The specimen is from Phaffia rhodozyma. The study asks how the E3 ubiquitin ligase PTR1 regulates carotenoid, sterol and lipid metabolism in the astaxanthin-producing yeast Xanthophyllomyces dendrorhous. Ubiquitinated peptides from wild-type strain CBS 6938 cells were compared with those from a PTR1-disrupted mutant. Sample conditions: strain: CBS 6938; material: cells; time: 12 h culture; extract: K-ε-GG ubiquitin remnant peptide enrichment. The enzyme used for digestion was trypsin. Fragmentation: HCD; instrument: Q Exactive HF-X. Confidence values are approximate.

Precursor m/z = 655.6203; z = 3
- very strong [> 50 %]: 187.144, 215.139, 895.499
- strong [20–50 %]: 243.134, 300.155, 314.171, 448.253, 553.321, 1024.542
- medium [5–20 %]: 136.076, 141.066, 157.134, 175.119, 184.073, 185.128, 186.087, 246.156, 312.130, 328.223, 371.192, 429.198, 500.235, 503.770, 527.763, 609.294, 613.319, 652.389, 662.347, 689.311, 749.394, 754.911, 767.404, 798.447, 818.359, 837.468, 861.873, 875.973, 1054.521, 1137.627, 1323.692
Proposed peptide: GGAGSGGGSC[Carbamidomethyl]YGC[Carbamidomethyl]GQVGHLAR
Estimated probability: 99%
Monoisotopic mass: 1963.8377 Da | Error: +0.7 ppm | Intensity explained: 21% | Backbone bonds with an ion: 11 of 20 | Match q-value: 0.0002 | Protein: Zinc knuckle domain protein (A0A0F7SHP6) | Observed mass: 1963.839 Da
Fragment ions: 553.321: y(5), 1054.521: y(10), 652.389: y(6), 837.468: y(8), 818.359: y(16)^2, 136.076: imm(Y), 175.119: y(1), 246.156: y(2), 186.087: b(3), 689.311: y(12)^2, 609.294: y(11)^2, 312.130: b(5)-18, 861.873: y(17)^2, 527.763: y(10)^2